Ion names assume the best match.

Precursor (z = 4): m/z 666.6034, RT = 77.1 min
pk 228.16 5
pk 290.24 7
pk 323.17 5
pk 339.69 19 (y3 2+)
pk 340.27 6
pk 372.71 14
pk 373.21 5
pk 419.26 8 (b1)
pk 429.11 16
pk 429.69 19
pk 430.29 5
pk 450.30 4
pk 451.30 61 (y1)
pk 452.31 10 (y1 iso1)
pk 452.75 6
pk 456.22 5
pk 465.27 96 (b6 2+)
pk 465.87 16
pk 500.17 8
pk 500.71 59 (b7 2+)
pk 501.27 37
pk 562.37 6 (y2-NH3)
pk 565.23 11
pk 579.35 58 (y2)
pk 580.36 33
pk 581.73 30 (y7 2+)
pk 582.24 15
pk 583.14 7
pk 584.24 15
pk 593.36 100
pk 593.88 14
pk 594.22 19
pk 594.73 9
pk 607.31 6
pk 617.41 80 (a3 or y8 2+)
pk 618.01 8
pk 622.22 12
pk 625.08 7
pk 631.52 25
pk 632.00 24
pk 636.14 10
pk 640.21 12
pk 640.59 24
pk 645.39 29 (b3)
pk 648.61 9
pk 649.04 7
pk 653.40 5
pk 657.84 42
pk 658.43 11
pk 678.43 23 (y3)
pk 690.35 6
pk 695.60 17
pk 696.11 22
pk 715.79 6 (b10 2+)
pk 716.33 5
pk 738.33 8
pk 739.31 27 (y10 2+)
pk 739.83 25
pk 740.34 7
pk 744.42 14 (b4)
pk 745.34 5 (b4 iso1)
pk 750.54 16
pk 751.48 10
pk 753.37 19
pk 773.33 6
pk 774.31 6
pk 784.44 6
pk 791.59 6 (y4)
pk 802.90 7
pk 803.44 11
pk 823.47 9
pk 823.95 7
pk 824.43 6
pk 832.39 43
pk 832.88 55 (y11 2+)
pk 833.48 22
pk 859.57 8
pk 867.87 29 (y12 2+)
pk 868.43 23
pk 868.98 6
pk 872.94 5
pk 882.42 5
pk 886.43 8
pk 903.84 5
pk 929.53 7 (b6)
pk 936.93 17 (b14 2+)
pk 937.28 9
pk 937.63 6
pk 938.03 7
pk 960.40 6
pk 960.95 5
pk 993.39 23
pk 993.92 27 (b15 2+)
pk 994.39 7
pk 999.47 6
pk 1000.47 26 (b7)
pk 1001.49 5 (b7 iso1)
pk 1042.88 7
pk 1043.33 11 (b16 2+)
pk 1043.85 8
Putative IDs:
- (tmtpro)-NPEVNAAWDEANQEIVQK(tmtpro), secure
Modifications: a TMTpro tag on the N-terminus and a TMTpro tag on K18; Intensity explained: 42%; Bonds covered: 12 of 17; From protein: Dihydrolipoamide acetyltransferase component of pyruvate dehydrogenase complex (KY5_4135, A0A291QCG1); Position in protein: 315-332; Order not fixed by the main ion series: P2-E3, N5-A6, D9-E10, N12-E14

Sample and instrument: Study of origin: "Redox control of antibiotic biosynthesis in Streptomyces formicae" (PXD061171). Taxon: Streptomyces formicae. Sample details: material: whole-cell biomass; medium: SFM agar; time: 5 days growth. Digestion was done with trypsin. Data were collected with CID fragmentation on Orbitrap Eclipse. The fragment scans are low resolution (about ±0.5 m/z).